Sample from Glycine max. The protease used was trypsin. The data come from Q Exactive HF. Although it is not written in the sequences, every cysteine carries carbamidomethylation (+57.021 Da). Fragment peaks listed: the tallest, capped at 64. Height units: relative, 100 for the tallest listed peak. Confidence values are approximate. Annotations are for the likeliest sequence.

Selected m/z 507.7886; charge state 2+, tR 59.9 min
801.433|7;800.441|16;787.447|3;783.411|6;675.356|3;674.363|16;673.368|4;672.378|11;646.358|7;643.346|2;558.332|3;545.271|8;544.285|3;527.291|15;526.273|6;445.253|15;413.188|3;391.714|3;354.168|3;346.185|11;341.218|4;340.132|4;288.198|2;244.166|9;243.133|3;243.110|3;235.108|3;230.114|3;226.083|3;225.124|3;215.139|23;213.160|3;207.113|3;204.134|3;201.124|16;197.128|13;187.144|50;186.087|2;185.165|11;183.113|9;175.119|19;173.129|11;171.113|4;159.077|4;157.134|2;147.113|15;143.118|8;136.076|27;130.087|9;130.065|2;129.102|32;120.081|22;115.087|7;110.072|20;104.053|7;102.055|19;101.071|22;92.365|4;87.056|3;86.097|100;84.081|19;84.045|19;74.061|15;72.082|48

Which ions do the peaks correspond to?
{"175.119": "y1", "346.185": "y3", "445.253": "y4", "558.332": "y5", "672.378": "y6", "800.441": "y7", "215.139": "b2", "783.411": "y7-NH3", "197.128": "b2-H2O", "74.061": "a1", "187.144": "a2", "185.165": "int(IV-CO)", "213.160": "int(IV)", "243.110": "int(QN)", "72.082": "imm V", "84.045": "imm Q-NH3", "86.097": "imm L/I", "87.056": "imm N", "101.071": "imm Q"}

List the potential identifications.
TIQNIVGNR [99%]

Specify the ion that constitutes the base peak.
m/z 86.097 is assigned as imm L/I, that is, the immonium ion of leucine or isoleucine.